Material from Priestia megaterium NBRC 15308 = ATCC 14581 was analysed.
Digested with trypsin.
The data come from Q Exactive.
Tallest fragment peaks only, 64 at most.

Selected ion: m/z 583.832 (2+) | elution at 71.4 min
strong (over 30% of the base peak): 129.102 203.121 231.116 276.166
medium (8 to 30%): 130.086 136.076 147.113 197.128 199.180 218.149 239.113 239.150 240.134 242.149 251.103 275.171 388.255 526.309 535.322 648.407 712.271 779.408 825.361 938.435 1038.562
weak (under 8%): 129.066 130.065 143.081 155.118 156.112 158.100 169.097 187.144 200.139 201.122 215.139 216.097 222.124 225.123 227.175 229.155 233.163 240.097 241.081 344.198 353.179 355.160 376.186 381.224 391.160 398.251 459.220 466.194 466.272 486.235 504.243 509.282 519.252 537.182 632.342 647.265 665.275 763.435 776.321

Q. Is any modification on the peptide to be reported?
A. Negative.

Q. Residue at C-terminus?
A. Lysine, written K.

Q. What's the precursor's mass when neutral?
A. 1165.649 Da, obtained as 2 × (m/z − 1.00728).

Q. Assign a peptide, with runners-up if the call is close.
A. KGAFDLFLGAK - confident

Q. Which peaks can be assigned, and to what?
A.
* 147.11 = y1
* 218.15 = y2
* 275.17 = y3
* 388.26 = y4
* 535.32 = y5
* 648.41 = y6
* 763.44 = y7
* 1038.56 = y10
* 519.25 = b5
* 632.34 = b6
* 779.41 = b7
* 129.10 = y1-H2O
* 130.09 = y1-NH3
* 200.14 = y2-H2O
* 201.12 = y2-NH3
* 169.10 = b2-NH3
* 239.15 = b3-H2O
* 240.13 = b3-NH3
* 242.15 = internal LGA
* 376.19 = internal FDL
* 391.16 = internal GAFD

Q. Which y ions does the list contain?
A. y1, y2, y3, y4, y5, y6, y7 and y10.

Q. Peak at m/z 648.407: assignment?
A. m/z 648.407 is identified as y6, representing the last 6 residues (LFLGAK), charge 1+.